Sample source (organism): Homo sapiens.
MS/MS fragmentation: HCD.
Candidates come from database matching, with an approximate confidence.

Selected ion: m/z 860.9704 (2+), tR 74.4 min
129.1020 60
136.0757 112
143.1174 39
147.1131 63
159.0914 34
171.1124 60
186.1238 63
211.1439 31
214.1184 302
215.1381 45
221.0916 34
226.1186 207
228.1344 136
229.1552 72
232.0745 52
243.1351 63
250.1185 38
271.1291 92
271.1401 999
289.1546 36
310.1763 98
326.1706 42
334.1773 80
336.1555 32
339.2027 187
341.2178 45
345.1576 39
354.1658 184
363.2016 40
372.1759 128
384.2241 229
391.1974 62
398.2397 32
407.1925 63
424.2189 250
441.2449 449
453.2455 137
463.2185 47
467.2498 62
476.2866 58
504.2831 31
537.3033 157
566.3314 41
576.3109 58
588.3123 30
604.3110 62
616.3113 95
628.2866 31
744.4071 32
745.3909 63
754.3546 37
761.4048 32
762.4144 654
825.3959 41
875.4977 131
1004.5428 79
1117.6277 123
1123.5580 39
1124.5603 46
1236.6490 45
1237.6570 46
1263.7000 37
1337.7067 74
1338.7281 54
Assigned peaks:
- b3, 271.1401
- y6, 762.4144
- b5, 441.2449
- b2, 214.1184
- y3, 424.2189
- b4, 384.2241
- PQ internal, 226.1186
- LPQ internal, 339.2027
- y4, 537.3033
- PQIN internal, 453.2455
- IN internal, 228.1344
- y7, 875.4977
- y9, 1117.6277
- imm(Y), 136.0757
- y2, 310.1763
- PQINY internal, 616.3113
- LGY internal, 334.1773
- y8, 1004.5428
- y11, 1337.7067
- LE internal, 243.1351
- y1, 147.1131
- a2, 186.1238
- y6-NH3, 745.3909
- y3-NH3, 407.1925
- INY internal, 391.1974
- b6, 604.3110
- LG internal, 171.1124
- y1-H2O, 129.1020
- a6, 576.3109
- GYLE internal, 463.2185
- LGLG internal, 341.2178
- LE-CO internal, 215.1381
- LG-CO internal, 143.1174
- GY internal, 221.0916
- LP internal, 211.1439
Top hit: [+43.0058]-GLGLGYLELPQINYK (0.99)
Formula: C80H125N19O23; Calculated monoisotopic mass: 1719.9196 Da; Share of listed intensity explained: 78%; Bonds covered: 12 of 14; From protein: Protein flightless-1 homolog (FLII, Q13045); Position in protein: 732-746